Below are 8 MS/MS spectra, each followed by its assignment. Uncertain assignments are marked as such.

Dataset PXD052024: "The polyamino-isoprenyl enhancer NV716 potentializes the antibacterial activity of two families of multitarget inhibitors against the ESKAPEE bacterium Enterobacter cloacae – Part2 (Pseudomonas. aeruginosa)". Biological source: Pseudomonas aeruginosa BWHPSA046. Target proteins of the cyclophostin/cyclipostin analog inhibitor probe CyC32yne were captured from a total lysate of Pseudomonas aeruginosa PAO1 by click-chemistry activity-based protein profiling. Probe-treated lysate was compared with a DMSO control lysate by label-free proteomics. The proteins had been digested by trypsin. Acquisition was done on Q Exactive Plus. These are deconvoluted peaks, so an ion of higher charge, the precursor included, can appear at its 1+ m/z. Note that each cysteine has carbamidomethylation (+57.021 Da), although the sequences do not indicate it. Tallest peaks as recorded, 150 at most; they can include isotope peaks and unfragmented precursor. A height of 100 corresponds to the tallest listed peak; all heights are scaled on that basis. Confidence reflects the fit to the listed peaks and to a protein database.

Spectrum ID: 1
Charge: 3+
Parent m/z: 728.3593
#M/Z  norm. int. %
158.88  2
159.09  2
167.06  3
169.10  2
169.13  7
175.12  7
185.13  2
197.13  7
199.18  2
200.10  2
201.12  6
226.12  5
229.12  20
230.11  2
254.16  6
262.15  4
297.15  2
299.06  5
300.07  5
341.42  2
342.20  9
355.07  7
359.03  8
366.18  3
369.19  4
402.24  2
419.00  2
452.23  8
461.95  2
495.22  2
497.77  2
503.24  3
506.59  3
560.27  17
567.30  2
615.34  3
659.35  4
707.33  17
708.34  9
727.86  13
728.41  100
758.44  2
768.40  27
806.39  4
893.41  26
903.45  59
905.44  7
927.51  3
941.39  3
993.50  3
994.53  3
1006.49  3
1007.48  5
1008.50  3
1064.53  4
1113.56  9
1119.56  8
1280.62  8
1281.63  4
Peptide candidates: {"RPN(+0.98)GQTLPAGASEPVFGPCAR": "95%"}
Ion assignments: 169.10 int. PA; 169.13 int. PV-CO; 175.12 y1; 197.13 int. PV; 200.10 int. AGA; 226.12 int. PAG; 230.11 int. QT; 254.16 b2; 297.15 int. PAGA; 369.19 b3; 452.23 y8++; 503.24 y4; 560.27 y5; 567.30 b12-H2O++; 707.33 y6; 708.34 y14++; 768.40 b7; 806.39 y7; 903.45 y8; 993.50 b10; 1064.53 b11; 1280.62 b13

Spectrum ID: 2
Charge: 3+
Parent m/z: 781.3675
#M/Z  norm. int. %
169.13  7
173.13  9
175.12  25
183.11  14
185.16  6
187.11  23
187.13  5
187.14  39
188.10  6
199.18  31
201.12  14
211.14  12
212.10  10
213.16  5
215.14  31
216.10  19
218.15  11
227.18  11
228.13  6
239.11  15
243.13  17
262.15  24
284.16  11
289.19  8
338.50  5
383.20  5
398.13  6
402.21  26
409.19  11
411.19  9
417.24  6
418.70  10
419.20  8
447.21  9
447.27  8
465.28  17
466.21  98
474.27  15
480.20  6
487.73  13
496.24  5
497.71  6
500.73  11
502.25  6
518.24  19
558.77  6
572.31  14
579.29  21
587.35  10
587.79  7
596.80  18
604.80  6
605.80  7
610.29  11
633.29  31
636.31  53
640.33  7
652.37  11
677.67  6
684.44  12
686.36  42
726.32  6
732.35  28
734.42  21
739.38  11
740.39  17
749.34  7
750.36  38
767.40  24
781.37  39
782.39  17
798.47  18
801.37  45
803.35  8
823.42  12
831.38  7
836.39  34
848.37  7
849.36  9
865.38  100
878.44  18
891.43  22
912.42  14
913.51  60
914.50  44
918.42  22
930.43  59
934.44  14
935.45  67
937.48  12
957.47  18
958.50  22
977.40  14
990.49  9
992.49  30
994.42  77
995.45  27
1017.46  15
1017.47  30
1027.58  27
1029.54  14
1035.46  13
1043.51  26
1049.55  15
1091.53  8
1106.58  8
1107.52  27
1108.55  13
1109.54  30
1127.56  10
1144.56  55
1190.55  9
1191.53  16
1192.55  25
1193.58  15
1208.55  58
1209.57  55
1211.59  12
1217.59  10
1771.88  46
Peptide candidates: {"VSFDK(+43.01)EANTVTLEDNGIGM(+15.99)SR": "90%"}
Ion assignments: 175.12 y1; 187.11 b2; 228.13 int. GIG; 262.15 y2; 402.21 y4-CH4SO; 409.19 y3; 466.21 y4; 497.71 y9++; 518.24 b9++; 558.77 b10-H2O++; 572.31 y6-CH4SO; 579.29 y5; 636.31 y6; 686.36 y7-CH4SO; 732.35 y7-H2O; 749.34 b6; 750.36 y7; 781.37 p+++; 803.35 b7-NH3; 848.37 y8-NH3; 865.38 y8; 930.43 b17-NH3++; 934.44 b8; 977.40 y9-NH3; 994.42 y9; 1017.46 b9-H2O; 1035.46 b9; 1043.51 y10-CH4SO; 1107.52 y10; 1144.56 y11-CH4SO; 1190.55 y11-H2O; 1191.53 y11-NH3; 1208.55 y11; 1217.59 b11-H2O

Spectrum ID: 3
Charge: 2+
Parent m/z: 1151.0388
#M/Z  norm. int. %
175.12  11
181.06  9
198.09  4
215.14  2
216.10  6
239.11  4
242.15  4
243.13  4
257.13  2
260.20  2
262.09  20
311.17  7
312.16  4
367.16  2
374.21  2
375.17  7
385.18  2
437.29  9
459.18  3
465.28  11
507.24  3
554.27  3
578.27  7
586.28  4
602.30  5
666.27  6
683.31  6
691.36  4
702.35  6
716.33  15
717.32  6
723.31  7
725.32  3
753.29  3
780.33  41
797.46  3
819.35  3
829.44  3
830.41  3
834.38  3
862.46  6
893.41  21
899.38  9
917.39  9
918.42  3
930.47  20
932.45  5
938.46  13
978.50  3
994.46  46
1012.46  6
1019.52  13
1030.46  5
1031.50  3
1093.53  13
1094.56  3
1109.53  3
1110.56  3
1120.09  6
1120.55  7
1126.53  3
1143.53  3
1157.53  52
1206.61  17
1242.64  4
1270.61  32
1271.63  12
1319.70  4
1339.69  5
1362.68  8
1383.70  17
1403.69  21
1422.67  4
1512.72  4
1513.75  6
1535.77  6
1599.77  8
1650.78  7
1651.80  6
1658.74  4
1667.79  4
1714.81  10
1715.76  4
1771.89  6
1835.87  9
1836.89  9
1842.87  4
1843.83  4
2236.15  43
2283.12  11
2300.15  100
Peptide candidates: {"ELSQQDSEILYTLGSQM(+15.99)ADR with an M+1 precursor": "99%"}
Ion assignments: 175.12 y1; 215.14 a2; 243.13 b2; 312.16 b3-H2O; 459.18 int. SQQD; 586.28 b5; 683.31 b6-H2O; 716.33 y7-CH4SO; 723.31 y6; 780.33 y7; 893.41 y8; 899.38 b8-H2O; 917.39 b8; 930.47 y9-CH4SO; 994.46 y9; 1012.46 b9-H2O; 1030.46 b9; 1093.53 y10-CH4SO; 1126.53 b10-NH3; 1157.53 y10; 1206.61 y11-CH4SO; 1270.61 y11; 1319.70 y12-CH4SO; 1383.70 y12; 1512.72 y13; 1535.77 y14-CH4SO; 1599.77 y14; 1714.81 y15; 1842.87 y16

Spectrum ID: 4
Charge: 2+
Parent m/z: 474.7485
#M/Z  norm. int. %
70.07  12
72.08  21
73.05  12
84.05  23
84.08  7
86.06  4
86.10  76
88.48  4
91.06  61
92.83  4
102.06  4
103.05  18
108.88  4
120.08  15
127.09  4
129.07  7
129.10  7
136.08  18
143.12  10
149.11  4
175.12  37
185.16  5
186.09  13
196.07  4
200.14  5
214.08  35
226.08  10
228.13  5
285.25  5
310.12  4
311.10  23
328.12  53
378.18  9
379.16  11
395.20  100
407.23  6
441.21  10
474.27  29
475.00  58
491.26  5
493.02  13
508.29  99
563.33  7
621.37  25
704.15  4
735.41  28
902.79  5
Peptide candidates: {"(+27.99)-GQNLLGYR": "85%", "none of these": "15%"}
Ion assignments: 84.05 immonium Q-NH3; 86.10 immonium L/I; 136.08 immonium Y; 175.12 y1; 186.09 a2; 196.07 b2-H2O; 200.14 int. NL-CO; 214.08 b2; 228.13 int. NL; 310.12 b3-H2O; 311.10 b3-NH3; 328.12 b3; 378.18 y3-NH3; 395.20 y3; 441.21 b4; 491.26 y4-NH3; 508.29 y4; 621.37 y5; 735.41 y6

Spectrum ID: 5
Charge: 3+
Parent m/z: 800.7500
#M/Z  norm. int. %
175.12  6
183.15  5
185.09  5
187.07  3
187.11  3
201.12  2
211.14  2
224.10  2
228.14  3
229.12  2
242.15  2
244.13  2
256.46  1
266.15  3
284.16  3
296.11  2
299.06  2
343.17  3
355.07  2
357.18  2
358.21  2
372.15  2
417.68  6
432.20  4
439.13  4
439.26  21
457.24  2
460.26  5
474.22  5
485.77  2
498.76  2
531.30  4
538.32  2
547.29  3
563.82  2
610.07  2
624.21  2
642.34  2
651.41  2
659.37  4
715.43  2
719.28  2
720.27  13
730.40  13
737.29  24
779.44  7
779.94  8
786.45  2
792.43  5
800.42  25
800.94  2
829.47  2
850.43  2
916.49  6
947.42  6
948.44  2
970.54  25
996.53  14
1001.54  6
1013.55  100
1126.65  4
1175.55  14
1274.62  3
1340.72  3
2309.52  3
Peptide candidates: {"CYDANLPLLDVLPSVAQAGGK(+43.01)R": "90%"}
Ion assignments: 175.12 y1; 183.15 int. LP-CO; 185.09 int. PS; 187.07 int. DA; 187.11 int. SV; 201.12 int. LD-CO; 211.14 int. LP; 228.14 int. NL; 229.12 int. LD; 266.15 y5++; 284.16 int. PSV; 296.11 a2; 439.13 b3; 439.26 int. PLLD; 460.26 y4; 498.76 y10-NH3++; 531.30 y5; 538.32 int. PLLDV; 563.82 y11++; 624.21 b5; 642.34 y6-NH3; 651.41 int. PLLDVL; 659.37 y6; 719.28 b6-H2O; 720.27 b6-NH3; 730.40 y7; 737.29 b6; 829.47 y8; 916.49 y9; 947.42 b8; 996.53 y10-NH3; 1013.55 y10; 1126.65 y11; 1175.55 b10; 1274.62 b11; 1340.72 y13

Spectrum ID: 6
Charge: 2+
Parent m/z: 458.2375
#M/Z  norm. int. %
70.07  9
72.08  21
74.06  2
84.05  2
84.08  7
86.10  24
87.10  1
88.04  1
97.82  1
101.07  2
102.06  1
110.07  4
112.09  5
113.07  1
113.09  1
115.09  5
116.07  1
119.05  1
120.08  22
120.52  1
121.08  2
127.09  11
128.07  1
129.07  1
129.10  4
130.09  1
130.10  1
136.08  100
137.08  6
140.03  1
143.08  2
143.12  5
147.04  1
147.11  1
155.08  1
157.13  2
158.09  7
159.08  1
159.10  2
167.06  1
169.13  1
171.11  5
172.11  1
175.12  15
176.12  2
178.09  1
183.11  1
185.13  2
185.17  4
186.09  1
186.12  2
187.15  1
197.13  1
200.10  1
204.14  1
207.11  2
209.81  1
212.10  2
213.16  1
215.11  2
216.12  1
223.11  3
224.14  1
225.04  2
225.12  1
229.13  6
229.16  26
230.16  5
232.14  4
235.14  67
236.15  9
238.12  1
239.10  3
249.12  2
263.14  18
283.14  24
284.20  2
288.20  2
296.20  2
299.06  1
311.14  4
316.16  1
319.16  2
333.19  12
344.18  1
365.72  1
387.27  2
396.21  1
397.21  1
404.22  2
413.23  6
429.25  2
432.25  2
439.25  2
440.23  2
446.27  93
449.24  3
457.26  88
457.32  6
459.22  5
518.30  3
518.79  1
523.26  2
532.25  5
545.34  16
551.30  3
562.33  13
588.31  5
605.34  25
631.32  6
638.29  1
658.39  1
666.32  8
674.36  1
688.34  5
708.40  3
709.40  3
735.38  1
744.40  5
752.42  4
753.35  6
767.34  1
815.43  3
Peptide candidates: {"YFSTAK(+43.01)R": "55%", "none of these": "45%"}
Ion assignments: 74.06 immonium T; 112.09 immonium R-NH3; 120.08 immonium F; 121.08 immonium F M+1; 136.08 immonium Y; 137.08 immonium Y M+1; 158.09 y1-NH3; 159.10 y1-NH3 M+1; 175.12 y1; 176.12 y1 M+1; 283.14 a2; 311.14 b2; 518.30 y4; 588.31 y5-NH3; 605.34 y5; 735.38 y6-NH3

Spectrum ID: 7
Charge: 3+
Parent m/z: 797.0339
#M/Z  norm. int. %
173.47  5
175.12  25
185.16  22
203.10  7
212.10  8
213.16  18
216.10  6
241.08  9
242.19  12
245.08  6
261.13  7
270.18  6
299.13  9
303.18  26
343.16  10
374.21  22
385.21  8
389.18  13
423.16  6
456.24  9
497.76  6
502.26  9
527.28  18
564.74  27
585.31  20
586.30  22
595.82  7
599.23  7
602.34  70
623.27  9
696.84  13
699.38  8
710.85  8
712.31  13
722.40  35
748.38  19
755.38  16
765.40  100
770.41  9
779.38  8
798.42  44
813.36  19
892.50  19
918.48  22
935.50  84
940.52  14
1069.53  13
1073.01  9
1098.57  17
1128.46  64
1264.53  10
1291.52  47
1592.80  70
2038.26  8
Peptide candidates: {"M(+15.99)DAHQLTEEGYYGIYGK(+43.01)AGAR": "90%"}
Ion assignments: 175.12 y1; 303.18 y3; 374.21 y4; 564.74 b10++; 585.31 y6-NH3; 599.23 b5; 602.34 y6; 712.31 b6; 748.38 y7-NH3; 765.40 y7; 813.36 b7; 918.48 y9-NH3; 935.50 y9; 1098.57 y10; 1128.46 b10; 1291.52 b11

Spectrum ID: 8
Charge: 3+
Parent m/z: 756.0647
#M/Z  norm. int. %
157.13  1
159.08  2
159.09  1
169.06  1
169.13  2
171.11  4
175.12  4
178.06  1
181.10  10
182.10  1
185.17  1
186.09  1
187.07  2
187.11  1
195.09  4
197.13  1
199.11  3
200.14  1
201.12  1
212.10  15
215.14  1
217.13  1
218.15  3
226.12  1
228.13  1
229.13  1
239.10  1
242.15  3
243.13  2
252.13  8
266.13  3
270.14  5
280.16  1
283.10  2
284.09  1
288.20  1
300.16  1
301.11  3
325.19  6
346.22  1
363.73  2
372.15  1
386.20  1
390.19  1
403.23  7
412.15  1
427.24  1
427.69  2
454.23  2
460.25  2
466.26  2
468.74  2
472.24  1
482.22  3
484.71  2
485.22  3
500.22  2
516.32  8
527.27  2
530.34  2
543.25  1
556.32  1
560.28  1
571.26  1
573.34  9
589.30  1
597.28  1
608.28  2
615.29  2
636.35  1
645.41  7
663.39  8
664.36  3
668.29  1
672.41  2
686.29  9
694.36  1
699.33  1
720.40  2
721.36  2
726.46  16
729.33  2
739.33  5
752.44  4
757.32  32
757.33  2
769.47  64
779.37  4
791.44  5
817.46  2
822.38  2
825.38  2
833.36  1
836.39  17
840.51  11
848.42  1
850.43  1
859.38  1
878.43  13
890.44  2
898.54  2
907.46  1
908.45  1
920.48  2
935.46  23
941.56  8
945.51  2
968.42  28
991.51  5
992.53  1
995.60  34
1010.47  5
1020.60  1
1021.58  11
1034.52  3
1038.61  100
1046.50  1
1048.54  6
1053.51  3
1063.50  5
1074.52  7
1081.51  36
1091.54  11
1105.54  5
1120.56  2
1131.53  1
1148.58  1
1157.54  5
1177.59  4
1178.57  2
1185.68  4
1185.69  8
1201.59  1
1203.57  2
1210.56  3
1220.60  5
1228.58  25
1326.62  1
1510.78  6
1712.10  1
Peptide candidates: {"GHASFADAPNLFPTAPVGAVK(+43.01)R": "90%"}
Ion assignments: 159.08 int. AS; 169.13 int. PV-CO; 171.11 int. AV; 175.12 y1; 181.10 int. PT-H2O; 182.10 int. PT-H2O M+1; 187.07 int. AD; 195.09 b2; 197.13 int. PV; 199.11 int. PT; 200.14 int. NL-CO; 212.10 int. PN; 228.13 int. NL; 252.13 int. PTA-H2O; 266.13 b3; 270.14 int. PTA; 325.19 int. PNL; 346.22 y2; 427.69 b9++; 482.22 b5-H2O; 484.71 b10++; 500.22 b5; 556.32 y5-NH3; 571.26 b6; 573.34 y5; 672.41 y6; 686.29 b7; 752.44 y7-NH3; 769.47 y7; 840.51 y8; 941.56 y9; 968.42 b10; 992.53 y19-NH3++; 1020.60 y10-H2O; 1021.58 y10-NH3; 1038.61 y10; 1053.51 a11; 1063.50 b11-H2O; 1081.51 b11; 1185.68 y11; 1210.56 b12-H2O; 1228.58 b12